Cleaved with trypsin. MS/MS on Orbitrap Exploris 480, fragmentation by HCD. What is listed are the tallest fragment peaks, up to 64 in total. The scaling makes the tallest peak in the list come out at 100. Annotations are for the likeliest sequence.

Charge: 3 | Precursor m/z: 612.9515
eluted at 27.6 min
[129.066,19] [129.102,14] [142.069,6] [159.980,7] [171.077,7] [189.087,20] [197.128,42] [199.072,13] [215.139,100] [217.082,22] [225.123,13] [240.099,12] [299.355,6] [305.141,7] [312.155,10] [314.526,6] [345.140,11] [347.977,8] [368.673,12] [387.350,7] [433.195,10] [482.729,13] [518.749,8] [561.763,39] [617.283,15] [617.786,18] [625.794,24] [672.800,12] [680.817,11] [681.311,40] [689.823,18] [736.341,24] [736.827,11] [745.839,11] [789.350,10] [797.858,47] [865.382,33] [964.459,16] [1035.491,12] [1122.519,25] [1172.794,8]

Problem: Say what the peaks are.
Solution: 736.341: y6+ | 368.673: y6++ | 865.382: y7+ | 433.195: y7++ | 964.459: y8+ | 482.729: y8++ | 1035.491: y9+ | 1122.519: y10+ | 561.763: y10++ | 625.794: y11++ | 689.823: y12++ | 797.858: y14++ | 129.102: y1-H2O+ | 617.283: y11-NH3++ | 680.817: y12-H2O++ | 681.311: y12-NH3++ | 789.350: y14-NH3++ | 225.123: b2-H2O+ | 312.155: b3-H2O+ | 215.139: a2+ | 189.087: internal-SE-CO | 199.072: internal-SE-H2O | 217.082: internal-SE | 345.140: internal-SEQ | 617.786: y11-NH3++ 13C

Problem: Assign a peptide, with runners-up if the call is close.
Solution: EISEQQSAVESGRC(cam)EK
Match probability: 99%

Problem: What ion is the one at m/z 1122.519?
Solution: m/z 1122.519 is due to y10+, that is, the last 10 residues (SAVESGRCEK), charge 1+.